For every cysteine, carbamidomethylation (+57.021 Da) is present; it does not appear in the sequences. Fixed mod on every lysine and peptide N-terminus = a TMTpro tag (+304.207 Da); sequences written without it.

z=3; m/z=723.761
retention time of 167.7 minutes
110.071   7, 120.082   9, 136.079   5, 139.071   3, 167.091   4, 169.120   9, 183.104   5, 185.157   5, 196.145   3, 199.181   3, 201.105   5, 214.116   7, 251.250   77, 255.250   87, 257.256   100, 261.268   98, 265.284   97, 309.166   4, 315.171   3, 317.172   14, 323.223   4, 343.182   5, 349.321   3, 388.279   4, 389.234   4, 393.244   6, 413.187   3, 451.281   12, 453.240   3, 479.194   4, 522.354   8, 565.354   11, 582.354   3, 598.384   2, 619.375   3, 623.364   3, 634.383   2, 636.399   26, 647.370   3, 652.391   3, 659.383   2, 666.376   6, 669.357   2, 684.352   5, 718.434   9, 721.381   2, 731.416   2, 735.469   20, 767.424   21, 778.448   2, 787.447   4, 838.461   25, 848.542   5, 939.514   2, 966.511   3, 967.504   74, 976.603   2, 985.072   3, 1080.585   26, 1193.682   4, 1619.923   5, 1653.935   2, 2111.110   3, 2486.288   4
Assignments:
- 522.354: y2 +AK
- 636.399: y3 +N
- 735.469: y4 +V
- 848.542: y5 +L
- 976.603: y6 +Q
- 652.391: b3 +FLS
- 767.424: b4 +D
- 838.461: b5 +A
- 967.504: b6 +E
- 1080.585: b7 +I
- 1193.682: b8 +I
- 619.375: y3-NH3
- 718.434: y4-NH3
- 634.383: b3-H2O
- 939.514: a6
- 120.082: Imm-F
Top hit: FLSDAEIIQLVNAK, 0.99
Share of listed intensity explained: 27%
Bond coverage: 10 of 13
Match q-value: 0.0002
Neutral mass: 2168.261 Da
Stretches of unproven order: F1-S3, A13-K14

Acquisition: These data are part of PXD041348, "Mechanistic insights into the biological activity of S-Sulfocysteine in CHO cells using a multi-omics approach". Derived from Cricetulus griseus. The sample: run type: fraction series; strain: CHO-K1 GS; material: cells; extract: tryptic peptides, high pH reversed-phase fraction; fraction: fraction 4. Proteins were subjected to digestion with trypsin. Instrument of acquisition: timsTOF Pro.